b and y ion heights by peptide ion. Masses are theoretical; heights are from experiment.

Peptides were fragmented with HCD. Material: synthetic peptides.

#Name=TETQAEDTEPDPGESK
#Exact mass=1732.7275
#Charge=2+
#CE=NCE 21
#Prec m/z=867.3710
# mz	rel_int (%)	annotation
147.113	3	y1
231.098	15	b2
234.145	22	y2
332.145	9	b3
363.187	2	y3
420.209	2	y4
460.204	14	b4
517.262	88	y5
531.241	24	b5
632.289	4	y6
660.284	22	b6
701.802	12	y13++
729.341	97	y7
752.326	64	y14++
775.310	19	b7
816.847	2	y15++
858.384	100	y8
876.358	16	b8
959.432	22	y9
1005.401	49	b9
1074.459	35	y10
1102.453	2	b10
1203.501	38	y11
1217.480	28	b11
1274.538	32	y12
1371.555	1	b13
1402.597	7	y13
1500.597	9	b14
1503.645	6	y14
1587.629	2	b15

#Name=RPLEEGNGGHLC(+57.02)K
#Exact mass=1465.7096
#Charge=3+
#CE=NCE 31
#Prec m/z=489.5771
# mz	rel_int (%)	annotation
147.113	37	y1
248.648	6	b4++
254.161	33	b2
279.147	36	y4++
307.143	67	y2
307.658	17	y5++
313.169	7	b5++
336.168	35	y6++
341.680	8	b6++
367.245	57	b3
393.190	15	y7++
398.701	7	b7++
420.228	53	y3
421.701	15	y8++
427.212	14	b8++
486.222	4	y9++
496.288	100	b4
524.252	56	b10++
557.286	35	y4
580.794	15	b11++
614.308	28	y5
625.330	50	b5
655.812	3	y12++
660.809	18	b12++
671.329	72	y6
682.352	87	b6
785.372	17	y7
796.395	19	b7
842.394	23	y8
853.416	9	b8
910.438	43	b9
971.436	7	y9
1047.497	4	b10
1100.479	3	y10

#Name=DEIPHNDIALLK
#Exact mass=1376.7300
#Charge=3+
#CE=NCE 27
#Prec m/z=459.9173
# mz	rel_int (%)	annotation
147.113	8	y1
222.663	1	y4++
245.077	37	b2
260.197	6	y2
296.640	1	b5++
358.161	1	b3
373.281	3	y3
411.175	1	b7++
444.318	7	y4
462.269	42	y8++
510.795	100	y9++
557.402	3	y5
567.338	22	y10++
631.859	1	y11++
672.429	2	y6
786.472	12	y7
821.342	1	b7
923.531	5	y8
1005.464	1	b9
1020.584	2	y9

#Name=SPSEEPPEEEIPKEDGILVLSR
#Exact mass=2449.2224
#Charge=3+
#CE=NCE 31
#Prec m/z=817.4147
# mz	rel_int (%)	annotation
175.119	5	y1
185.092	22	b2
262.151	2	y2
272.124	9	b3
375.235	4	y3
401.167	11	b4
474.303	4	y4
530.209	17	b5
565.332	3	y10++
587.388	6	y5
613.859	20	y11++
627.262	1	b6
670.401	2	y12++
700.472	1	y6
757.493	17	y7
799.443	3	y14++
853.357	1	b8
863.965	2	y15++
872.520	8	y8
912.491	15	y16++
961.017	100	y17++
982.400	2	b9
1001.563	11	y9
1090.060	2	y19++
1129.658	4	y10
1133.576	6	y20++
1224.527	2	b11
1226.710	48	y11
1339.794	4	y12
1468.837	3	y13
1597.880	2	y14
1726.922	1	y15
1823.975	2	y16

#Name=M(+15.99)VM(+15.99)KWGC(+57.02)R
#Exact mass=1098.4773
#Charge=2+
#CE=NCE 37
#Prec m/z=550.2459
# mz	rel_int (%)	annotation
175.119	100	y1
247.111	26	b2
353.676	15	y5++
392.171	47	y3
427.194	22	y6++
578.250	87	y4
706.345	58	y5
853.381	19	y6

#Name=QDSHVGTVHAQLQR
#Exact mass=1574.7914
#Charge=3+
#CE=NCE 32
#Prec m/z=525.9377
# mz	rel_int (%)	annotation
175.119	17	y1
244.093	8	b2
272.664	1	y4++
303.178	8	y2
308.182	2	y5++
331.125	3	b3
363.164	1	b7++
376.712	78	y6++
416.262	15	y3
426.246	9	y7++
468.184	4	b4
476.770	3	y8++
481.228	5	b9++
505.281	56	y9++
516.747	6	b10++
544.320	47	y4
554.815	40	y10++
567.252	3	b5
580.776	2	b11++
615.357	100	y5
623.344	12	y11++
637.318	1	b12++
666.860	16	y12++
701.347	1	b13++
724.374	8	y13++
725.321	3	b7
752.416	28	y6
824.390	5	b8
851.485	4	y7
952.532	2	y8
1009.554	10	y9

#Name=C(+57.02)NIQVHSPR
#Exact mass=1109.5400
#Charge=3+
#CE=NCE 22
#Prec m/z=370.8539
# mz	rel_int (%)	annotation
175.119	13	y1
248.635	25	y4++
272.172	11	y2
275.081	20	b2
298.169	46	y5++
359.204	45	y3
362.198	39	y6++
376.679	11	b6++
388.165	11	b3
418.741	100	y7++
475.762	65	y8++
496.263	48	y4
595.331	22	y5
723.390	11	y6

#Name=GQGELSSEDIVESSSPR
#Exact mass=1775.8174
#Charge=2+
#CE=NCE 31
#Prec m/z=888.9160
# mz	rel_int (%)	annotation
175.119	3	y1
186.087	35	b2
243.109	18	b3
272.172	13	y2
359.204	11	y3
372.151	14	b4
446.236	9	y4
485.235	4	b5
533.268	33	y5
572.267	3	b6
662.310	41	y6
761.379	46	y7
874.463	30	y8
989.490	40	y9
1118.532	27	y10
1205.564	62	y11
1292.596	100	y12
1405.681	39	y13
1591.745	18	y15

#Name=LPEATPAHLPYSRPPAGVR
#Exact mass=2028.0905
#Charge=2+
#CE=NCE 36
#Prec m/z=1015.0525
# mz	rel_int (%)	annotation
175.119	67	y1
211.144	25	b2
411.224	42	b4
512.271	19	b5
596.352	100	y6
759.420	48	y14++
817.420	42	b8
845.463	50	y16++
958.510	25	y18++
1099.601	42	y10
1349.744	18	y12

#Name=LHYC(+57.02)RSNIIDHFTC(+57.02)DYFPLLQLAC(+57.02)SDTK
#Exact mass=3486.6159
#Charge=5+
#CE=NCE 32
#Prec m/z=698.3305
# mz	rel_int (%)	annotation
147.113	24	y1
248.160	37	y2
251.150	31	b2
341.147	5	y6++
363.187	10	y3
397.689	5	y7++
450.219	26	y4
461.719	5	y8++
518.261	32	y9++
553.268	4	b13+++
610.250	51	y5
623.329	8	y11++
636.811	6	b10++
644.954	94	b15+++
681.287	100	y6
705.341	10	b11++
739.343	9	y18+++
748.331	14	b17+++
778.875	7	b12++
780.682	5	b18+++
794.371	64	y7
829.399	7	b13++
909.414	7	b14++
922.430	34	y8
966.928	67	b15++
1035.514	36	y9
1048.459	72	b16++
1108.511	15	y18++
1121.994	67	b17++
1157.588	8	b9
1227.062	7	b19++
1272.615	8	b10

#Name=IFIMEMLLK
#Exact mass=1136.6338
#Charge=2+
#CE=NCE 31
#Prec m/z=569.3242
# mz	rel_int (%)	annotation
147.113	6	y1
260.197	4	y2
261.160	54	b2
373.281	7	y3
439.248	3	y7++
504.321	7	y4
633.364	14	y5
764.404	57	y6
877.489	100	y7
1024.557	39	y8

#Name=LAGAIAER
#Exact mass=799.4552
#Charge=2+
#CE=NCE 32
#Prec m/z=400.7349
# mz	rel_int (%)	annotation
175.119	18	y1
185.128	24	b2
242.150	16	b3
304.162	2	y2
313.187	6	b4
375.199	19	y3
488.283	19	y4
559.320	8	y5
616.341	100	y6
687.378	59	y7